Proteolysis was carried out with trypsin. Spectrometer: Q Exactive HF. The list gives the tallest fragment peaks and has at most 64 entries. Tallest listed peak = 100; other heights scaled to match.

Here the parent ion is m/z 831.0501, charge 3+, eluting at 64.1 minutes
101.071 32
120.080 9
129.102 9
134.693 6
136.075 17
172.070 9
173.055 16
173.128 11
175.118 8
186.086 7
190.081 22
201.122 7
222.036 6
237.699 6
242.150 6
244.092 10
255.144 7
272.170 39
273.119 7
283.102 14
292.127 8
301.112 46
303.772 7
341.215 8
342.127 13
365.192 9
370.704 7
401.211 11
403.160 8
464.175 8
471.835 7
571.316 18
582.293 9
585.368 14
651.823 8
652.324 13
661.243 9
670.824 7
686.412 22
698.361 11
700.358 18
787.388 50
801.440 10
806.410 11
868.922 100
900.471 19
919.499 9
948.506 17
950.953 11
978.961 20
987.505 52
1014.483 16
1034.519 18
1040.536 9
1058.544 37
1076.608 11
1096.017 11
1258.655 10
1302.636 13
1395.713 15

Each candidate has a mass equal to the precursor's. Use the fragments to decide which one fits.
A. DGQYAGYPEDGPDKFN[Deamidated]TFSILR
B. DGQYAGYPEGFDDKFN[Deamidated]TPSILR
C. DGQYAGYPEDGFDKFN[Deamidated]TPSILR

The answer is C, DGQYAGYPEDGFDKFN[Deamidated]TPSILR.

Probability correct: 0.99
Peak labels: 175.12 is y1 | 585.37 is y5 | 686.41 is y6 | 801.44 is y7 | 948.51 is y8 | 1076.61 is y9 | 1395.71 is y12 | 698.36 is y12++ | 868.92 is y15++ | 978.96 is y17++ | 1014.48 is y18++ | 1096.02 is y19++ | 173.06 is b2 | 301.11 is b3 | 464.18 is b4 | 283.10 is b3-H2O | 273.12 is a3 | 292.13 is int(YAG) | 342.13 is int(PED) | 661.24 is int(PEDGFD) | 101.07 is immonium Q | 120.08 is immonium F | 136.08 is immonium Y